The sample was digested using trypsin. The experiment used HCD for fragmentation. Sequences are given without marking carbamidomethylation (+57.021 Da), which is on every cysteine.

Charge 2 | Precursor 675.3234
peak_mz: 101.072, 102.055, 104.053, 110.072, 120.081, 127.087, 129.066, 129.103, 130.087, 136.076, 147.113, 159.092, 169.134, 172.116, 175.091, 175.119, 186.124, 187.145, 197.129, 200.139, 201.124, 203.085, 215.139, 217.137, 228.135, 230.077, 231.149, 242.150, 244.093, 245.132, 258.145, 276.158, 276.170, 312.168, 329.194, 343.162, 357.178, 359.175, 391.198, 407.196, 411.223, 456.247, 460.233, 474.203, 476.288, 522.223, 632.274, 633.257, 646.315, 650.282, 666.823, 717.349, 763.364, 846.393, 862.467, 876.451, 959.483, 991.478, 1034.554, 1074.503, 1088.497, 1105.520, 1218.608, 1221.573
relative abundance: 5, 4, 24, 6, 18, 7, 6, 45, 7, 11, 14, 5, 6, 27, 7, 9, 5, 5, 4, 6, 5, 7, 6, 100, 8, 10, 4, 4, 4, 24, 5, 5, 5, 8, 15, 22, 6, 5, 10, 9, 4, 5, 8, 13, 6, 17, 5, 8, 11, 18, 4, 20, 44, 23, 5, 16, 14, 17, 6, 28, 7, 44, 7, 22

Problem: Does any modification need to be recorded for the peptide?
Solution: Modifications to report: none.

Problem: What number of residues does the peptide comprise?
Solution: 11 amino acid residues.

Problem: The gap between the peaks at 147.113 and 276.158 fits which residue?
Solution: Spacing 129.045 -> glutamate (E), residue mass 129.043.

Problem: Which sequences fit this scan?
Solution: MLNDILQDMEK (99%)

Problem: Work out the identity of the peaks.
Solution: 147.113 -> y(1), 276.158 -> y(2), 407.196 -> y(3), 522.223 -> y(4), 650.282 -> y(5), 763.364 -> y(6), 876.451 -> y(7), 991.478 -> y(8), 1105.520 -> y(9), 1218.608 -> y(10), 245.132 -> b(2), 359.175 -> b(3), 474.203 -> b(4), 1074.503 -> b(9), 129.103 -> y(1)-18, 130.087 -> y(1)-17, 258.145 -> y(2)-18, 632.274 -> y(5)-18, 633.257 -> y(5)-17, 1088.497 -> y(9)-17, 217.137 -> a(2), 200.139 -> int(LN-28), 228.135 -> int(LN), 230.077 -> int(ND), 242.150 -> int(LQ), 244.093 -> int(QD), 343.162 -> int(LND), 357.178 -> int(LQD), 456.247 -> int(LNDI), 101.072 -> immonium Q, 102.055 -> immonium E, 104.053 -> immonium M
Probably mixed in: KFDIEAWMPGR, 2+, precursor 675.34. Ions: 175.119 -> y(1), 276.170 -> b(2), 329.194 -> y(3), 391.198 -> b(3), 460.233 -> y(4), 646.315 -> y(5), 717.349 -> y(6), 846.393 -> y(7), 959.483 -> y(8), 1221.573 -> y(10)